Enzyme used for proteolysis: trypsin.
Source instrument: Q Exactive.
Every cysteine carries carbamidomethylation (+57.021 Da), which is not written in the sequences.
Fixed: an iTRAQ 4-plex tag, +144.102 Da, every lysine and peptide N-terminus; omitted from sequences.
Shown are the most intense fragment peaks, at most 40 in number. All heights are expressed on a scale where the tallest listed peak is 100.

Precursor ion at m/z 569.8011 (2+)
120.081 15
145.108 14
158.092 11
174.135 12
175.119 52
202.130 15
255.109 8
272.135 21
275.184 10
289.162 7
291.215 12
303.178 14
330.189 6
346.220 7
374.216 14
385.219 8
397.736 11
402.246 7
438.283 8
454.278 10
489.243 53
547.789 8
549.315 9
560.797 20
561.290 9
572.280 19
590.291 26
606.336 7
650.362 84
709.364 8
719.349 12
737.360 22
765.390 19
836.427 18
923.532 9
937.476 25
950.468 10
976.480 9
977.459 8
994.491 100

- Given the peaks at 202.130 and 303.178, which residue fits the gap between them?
  The spacing of 101.048 matches threonine (T), whose residue mass is 101.048.

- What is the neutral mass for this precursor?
  (m/z − 1.00728) × 2 = 1137.588 Da.

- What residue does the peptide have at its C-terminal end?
  Residue: arginine (R).

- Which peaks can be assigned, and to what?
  [(175.12, "y1 +R"), (289.16, "y2 +N"), (402.25, "y3 +L"), (549.32, "y4 +F"), (650.36, "y5 +T"), (765.39, "y6 +D"), (836.43, "y7 +A"), (937.48, "y8 +T"), (202.13, "b1 +G"), (303.18, "b2 +T"), (374.22, "b3 +A"), (489.24, "b4 +D"), (590.29, "b5 +T"), (737.36, "b6 +F"), (158.09, "y1-NH3"), (272.14, "y2-NH3"), (385.22, "y3-NH3"), (572.28, "b5-H2O"), (719.35, "b6-H2O"), (174.14, "a1"), (275.18, "a2"), (346.22, "a3"), (709.36, "a6"), (560.80, "parent-H2O++"), (561.29, "parent-NH3++"), (120.08, "Imm-F"), (145.11, "intact tag")]

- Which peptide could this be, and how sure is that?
  GTADTFLNR
ID confidence: 99%